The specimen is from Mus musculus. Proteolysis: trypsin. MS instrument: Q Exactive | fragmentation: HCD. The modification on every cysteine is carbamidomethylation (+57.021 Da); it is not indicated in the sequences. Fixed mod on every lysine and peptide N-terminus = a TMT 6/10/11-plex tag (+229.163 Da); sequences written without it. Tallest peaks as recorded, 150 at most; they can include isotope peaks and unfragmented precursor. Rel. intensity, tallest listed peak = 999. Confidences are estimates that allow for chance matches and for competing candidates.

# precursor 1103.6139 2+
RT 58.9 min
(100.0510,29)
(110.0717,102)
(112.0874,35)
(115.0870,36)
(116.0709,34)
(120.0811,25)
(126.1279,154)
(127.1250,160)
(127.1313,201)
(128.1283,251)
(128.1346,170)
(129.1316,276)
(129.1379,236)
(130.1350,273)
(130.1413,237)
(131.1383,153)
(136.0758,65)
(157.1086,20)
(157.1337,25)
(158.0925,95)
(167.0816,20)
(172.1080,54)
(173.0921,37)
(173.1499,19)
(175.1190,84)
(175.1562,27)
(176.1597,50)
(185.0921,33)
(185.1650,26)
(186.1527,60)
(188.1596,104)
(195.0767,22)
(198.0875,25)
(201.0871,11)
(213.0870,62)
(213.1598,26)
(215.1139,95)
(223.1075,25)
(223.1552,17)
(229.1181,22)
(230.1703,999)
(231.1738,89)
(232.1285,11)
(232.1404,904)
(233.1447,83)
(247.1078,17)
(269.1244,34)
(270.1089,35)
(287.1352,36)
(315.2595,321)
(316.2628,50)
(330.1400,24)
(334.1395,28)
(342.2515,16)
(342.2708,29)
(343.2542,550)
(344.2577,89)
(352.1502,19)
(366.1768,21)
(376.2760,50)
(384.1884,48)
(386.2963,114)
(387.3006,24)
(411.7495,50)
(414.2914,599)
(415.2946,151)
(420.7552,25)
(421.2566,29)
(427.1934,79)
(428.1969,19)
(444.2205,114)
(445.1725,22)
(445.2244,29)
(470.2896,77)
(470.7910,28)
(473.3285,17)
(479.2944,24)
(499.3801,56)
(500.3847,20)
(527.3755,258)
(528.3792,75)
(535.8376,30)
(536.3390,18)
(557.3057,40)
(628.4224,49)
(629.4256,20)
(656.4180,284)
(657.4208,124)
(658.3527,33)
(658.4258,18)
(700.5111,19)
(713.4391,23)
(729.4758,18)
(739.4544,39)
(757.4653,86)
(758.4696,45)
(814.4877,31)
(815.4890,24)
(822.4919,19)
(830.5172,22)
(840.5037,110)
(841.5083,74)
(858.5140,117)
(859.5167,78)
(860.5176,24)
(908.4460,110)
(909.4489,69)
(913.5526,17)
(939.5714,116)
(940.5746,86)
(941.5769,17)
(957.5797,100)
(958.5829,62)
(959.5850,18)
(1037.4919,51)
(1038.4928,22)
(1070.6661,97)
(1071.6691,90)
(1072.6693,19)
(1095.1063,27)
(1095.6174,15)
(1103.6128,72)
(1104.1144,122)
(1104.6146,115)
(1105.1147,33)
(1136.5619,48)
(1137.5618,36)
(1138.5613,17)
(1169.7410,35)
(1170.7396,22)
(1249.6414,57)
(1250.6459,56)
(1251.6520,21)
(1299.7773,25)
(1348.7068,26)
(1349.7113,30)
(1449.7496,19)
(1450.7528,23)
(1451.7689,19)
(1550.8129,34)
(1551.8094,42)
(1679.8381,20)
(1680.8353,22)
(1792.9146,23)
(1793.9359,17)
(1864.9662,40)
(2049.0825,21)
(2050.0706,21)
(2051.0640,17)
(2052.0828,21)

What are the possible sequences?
{"LALETTVLVESYTLPDGR": "confident"}

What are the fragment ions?
- imm. R-NH3, 112.0874
- reporter ion, 126.1279
- reporter ion, 127.1250
- reporter ion, 127.1313
- reporter ion, 128.1283
- reporter ion, 128.1346
- reporter ion, 129.1316
- reporter ion, 129.1379
- reporter ion, 130.1350
- reporter ion, 130.1413
- reporter ion, 131.1383
- imm. Y, 136.0758
- y1-H2O, 157.1086
- y1-NH3, 158.0925
- y1, 175.1190
- internal-PD-CO, 185.0921
- internal-VL-CO, 185.1650
- internal-PD, 213.0870
- internal-VL, 213.1598
- y2-NH3, 215.1139
- internal-VE, 229.1181
- tag ion, 230.1703
- tag ion M+1, 231.1738
- y2, 232.1404
- y2 M+1, 233.1447
- internal-PDG, 270.1089
- a1, 315.2595
- a1 M+1, 316.2628
- y3-NH3, 330.1400
- internal-SYT-H2O, 334.1395
- b1, 343.2542
- b1 M+1, 344.2577
- internal-SYT, 352.1502
- a2, 386.2963
- a2 M+1, 387.3006
- b2, 414.2914
- b2 M+1, 415.2946
- y4-NH3, 427.1934
- y4-NH3 M+1, 428.1969
- y4, 444.2205
- y4 M+1, 445.2244
- a3, 499.3801
- a3 M+1, 500.3847
- b3, 527.3755
- b3 M+1, 528.3792
- y5, 557.3057
- a4, 628.4224
- a4 M+1, 629.4256
- b4, 656.4180
- b4 M+1, 657.4208
- y6, 658.3527
- b4 M+2, 658.4258
- a5, 729.4758
- b5-H2O, 739.4544
- b5, 757.4653
- b5 M+1, 758.4696
- a6, 830.5172
- b6-H2O, 840.5037
- b6-H2O M+1, 841.5083
- b6, 858.5140
- b6 M+1, 859.5167
- b6 M+2, 860.5176
- y8, 908.4460
- y8 M+1, 909.4489
- b7-H2O, 939.5714
- b7-H2O M+1, 940.5746
- b7-H2O M+2, 941.5769
- b7, 957.5797
- b7 M+1, 958.5829
- b7 M+2, 959.5850
- y9, 1037.4919
- y9 M+1, 1038.4928
- b8, 1070.6661
- b8 M+1, 1071.6691
- b8 M+2, 1072.6693
- precursor-NH3++, 1095.1063
- precursor-NH3++ M+1, 1095.6174
- precursor++, 1103.6128
- precursor++ M+1, 1104.1144
- precursor++ M+2, 1104.6146
- precursor++ M+3, 1105.1147
- y10, 1136.5619
- y10 M+1, 1137.5618
- y10 M+2, 1138.5613
- b9, 1169.7410
- b9 M+1, 1170.7396
- y11, 1249.6414
- y11 M+1, 1250.6459
- y11 M+2, 1251.6520
- y12, 1348.7068
- y12 M+1, 1349.7113
- y13, 1449.7496
- y13 M+1, 1450.7528
- y14, 1550.8129
- y14 M+1, 1551.8094
- y15, 1679.8381
- y15 M+1, 1680.8353

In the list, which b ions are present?
b1, b2, b3, b4, b5, b6, b7, b8 and b9.

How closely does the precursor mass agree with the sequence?
The calculated m/z is 1103.6121, so the error is +1.7 ppm.

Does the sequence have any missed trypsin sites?
None.

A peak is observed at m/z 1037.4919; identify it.
Assignment for m/z 1037.4919: y9, i.e. the last 9 residues (ESYTLPDGR), charge 1+.